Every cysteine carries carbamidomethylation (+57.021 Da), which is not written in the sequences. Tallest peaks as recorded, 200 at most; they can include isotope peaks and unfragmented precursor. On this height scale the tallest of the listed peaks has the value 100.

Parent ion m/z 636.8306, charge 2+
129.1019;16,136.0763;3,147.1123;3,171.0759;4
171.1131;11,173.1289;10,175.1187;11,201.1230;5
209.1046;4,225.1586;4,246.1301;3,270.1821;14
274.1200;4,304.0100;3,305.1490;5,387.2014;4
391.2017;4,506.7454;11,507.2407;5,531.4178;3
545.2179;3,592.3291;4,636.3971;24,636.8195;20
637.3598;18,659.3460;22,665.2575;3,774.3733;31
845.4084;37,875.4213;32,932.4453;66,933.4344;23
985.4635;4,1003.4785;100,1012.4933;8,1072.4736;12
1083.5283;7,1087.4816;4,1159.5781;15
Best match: LGVASADNEQLR
Confidence: secure, 99%
Elemental formula: C52H89N17O20
Calculated monoisotopic mass: 1271.6470 Da
Intensity explained: 55%
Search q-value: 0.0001
Taxon: Trichoplusia ni
Precursor neutral mass: 1271.647 Da
Order taken from the database: N8-Q10
Peak assignments: [(175.1187, "y1"), (659.3460, "y5"), (774.3733, "y6"), (845.4084, "y7"), (932.4453, "y8"), (1003.4785, "y9"), (1159.5781, "y11"), (171.1131, "b2"), (270.1821, "b3"), (985.4635, "b10")]

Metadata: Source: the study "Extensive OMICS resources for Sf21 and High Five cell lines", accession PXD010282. Species in the dataset: Spodoptera frugiperda and Trichoplusia ni. Sample conditions: strain: High Five; material: cells; extract: tryptic peptides, high pH reversed-phase prefractionated; method: MaxQuant Andromeda peak list, HCD FTMS. For digestion, trypsin was used. Fragment peaks have been charge-reduced to 1+ wherever their charge could be determined.